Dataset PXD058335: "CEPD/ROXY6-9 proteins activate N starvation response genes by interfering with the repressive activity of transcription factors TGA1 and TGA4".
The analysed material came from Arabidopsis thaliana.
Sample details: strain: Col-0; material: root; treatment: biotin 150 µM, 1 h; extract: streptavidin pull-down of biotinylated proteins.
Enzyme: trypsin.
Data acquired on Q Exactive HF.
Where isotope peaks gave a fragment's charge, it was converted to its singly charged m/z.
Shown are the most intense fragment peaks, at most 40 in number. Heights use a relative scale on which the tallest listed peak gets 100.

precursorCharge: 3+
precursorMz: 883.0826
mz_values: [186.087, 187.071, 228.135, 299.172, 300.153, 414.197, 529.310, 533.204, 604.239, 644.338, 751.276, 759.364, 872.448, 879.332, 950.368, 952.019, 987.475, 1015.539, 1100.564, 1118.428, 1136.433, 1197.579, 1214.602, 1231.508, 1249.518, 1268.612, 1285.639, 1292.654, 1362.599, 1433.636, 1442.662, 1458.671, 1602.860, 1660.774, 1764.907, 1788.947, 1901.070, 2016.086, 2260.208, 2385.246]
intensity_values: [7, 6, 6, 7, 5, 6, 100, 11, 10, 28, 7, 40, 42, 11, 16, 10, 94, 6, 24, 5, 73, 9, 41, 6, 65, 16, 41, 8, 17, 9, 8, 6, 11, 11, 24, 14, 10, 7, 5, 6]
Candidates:
- MSEGQAM[Oxidation]QAGELIANLDLDDPSAVR	98%
Chemical formula: C108H179N31O42S2 | Bond coverage: 15 of 24 | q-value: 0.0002 | Neutral mass: 2646.226 Da | Order taken from the database: M1-Q5, G10-E11, P21-R25
Marked peaks: internal-GQ = 186.087 | internal-EG = 187.071 | internal-NL = 228.135 | internal-IAN = 299.172 | internal-GEL = 300.153 | internal-ANLD = 414.197 | y5 = 529.310 | b5 = 533.204 | b6 = 604.239 | y6 = 644.338 | b7 = 751.276 | y7 = 759.364 | y8 = 872.448 | b8 = 879.332 | b9 = 950.368 | y9 = 987.475 | y10 = 1100.564 | b11-H2O = 1118.428 | b11 = 1136.433 | y11-NH3 = 1197.579 | y11 = 1214.602 | b12-H2O = 1231.508 | b12 = 1249.518 | y12-NH3 = 1268.612 | y12 = 1285.639 | b13 = 1362.599 | b14 = 1433.636 | b16 = 1660.774